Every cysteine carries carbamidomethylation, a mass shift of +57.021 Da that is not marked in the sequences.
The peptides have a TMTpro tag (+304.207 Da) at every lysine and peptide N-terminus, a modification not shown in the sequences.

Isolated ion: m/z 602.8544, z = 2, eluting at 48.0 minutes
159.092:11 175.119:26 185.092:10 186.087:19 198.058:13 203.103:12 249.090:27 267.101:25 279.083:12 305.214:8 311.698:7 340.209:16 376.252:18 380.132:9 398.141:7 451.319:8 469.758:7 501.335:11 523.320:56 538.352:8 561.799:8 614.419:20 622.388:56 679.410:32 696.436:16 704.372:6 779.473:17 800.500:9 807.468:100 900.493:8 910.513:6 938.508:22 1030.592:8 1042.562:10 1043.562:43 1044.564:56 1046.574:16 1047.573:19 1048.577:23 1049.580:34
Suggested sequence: PVIWTER
Conf.: 0.40
Fragment ions:
- y1, 175.12
- y5, 704.37
- b2, 501.34
- b3, 614.42
- b4, 800.50
- b6, 1030.59
- imm(W), 159.09
- intact tag, 305.21

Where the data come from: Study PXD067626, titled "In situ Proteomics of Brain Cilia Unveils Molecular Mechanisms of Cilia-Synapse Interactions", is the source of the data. organism=Mus musculus. Recorded for this sample: extract: streptavidin-enriched biotinylated proteins; fraction: fraction 8. Proteolytic enzyme: trypsin. Fragmentation used: HCD.